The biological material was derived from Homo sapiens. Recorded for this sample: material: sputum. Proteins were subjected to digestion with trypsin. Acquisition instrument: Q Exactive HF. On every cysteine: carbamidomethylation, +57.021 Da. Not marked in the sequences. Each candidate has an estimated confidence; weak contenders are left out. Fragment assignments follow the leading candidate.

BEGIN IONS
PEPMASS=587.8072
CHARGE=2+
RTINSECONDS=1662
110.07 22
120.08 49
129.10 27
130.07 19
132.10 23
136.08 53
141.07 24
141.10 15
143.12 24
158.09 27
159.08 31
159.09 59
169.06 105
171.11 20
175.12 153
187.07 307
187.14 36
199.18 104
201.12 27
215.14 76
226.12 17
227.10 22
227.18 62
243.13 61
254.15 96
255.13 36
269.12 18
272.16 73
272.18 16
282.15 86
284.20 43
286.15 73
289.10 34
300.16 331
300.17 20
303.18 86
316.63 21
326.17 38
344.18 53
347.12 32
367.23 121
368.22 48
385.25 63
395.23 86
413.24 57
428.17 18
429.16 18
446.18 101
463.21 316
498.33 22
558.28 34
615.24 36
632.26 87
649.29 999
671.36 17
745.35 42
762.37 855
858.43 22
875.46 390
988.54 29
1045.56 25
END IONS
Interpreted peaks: 175.12 (y1 +R); 303.18 (y2 +Q); 463.21 (y3 +C); 649.29 (y4 +W); 762.37 (y5 +L); 875.46 (y6 +L); 988.54 (y7 +L); 1045.56 (y8 +G); 187.07 (b2 +EG); 300.16 (b3 +L); 413.24 (b4 +L); 158.09 (y1-NH3); 286.15 (y2-NH3); 446.18 (y3-NH3); 632.26 (y4-NH3); 316.63 (y4-NH3²⁺); 745.35 (y5-NH3); 858.43 (y6-NH3); 169.06 (b2-H2O); 282.15 (b3-H2O); 395.23 (b4-H2O); 159.08 (a2); 272.16 (a3); 385.25 (a4); 143.12 (int(GL-CO)); 171.11 (int(GL)); 199.18 (int(LL-CO)); 227.18 (int(LL)); 272.18 (int(LW-CO)); 284.20 (int(GLL)); 289.10 (int(CQ)); 300.17 (int(LW)); 347.12 (int(WC)); 159.09 (imm(W))
Likeliest peptide: EGLLLWCQR
Estimated probability: 99%
Mods: only the fixed ones
Precursor mass error: +2.9 ppm
Share of listed intensity explained: 82%
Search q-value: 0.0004
Residues whose order the peaks leave open: none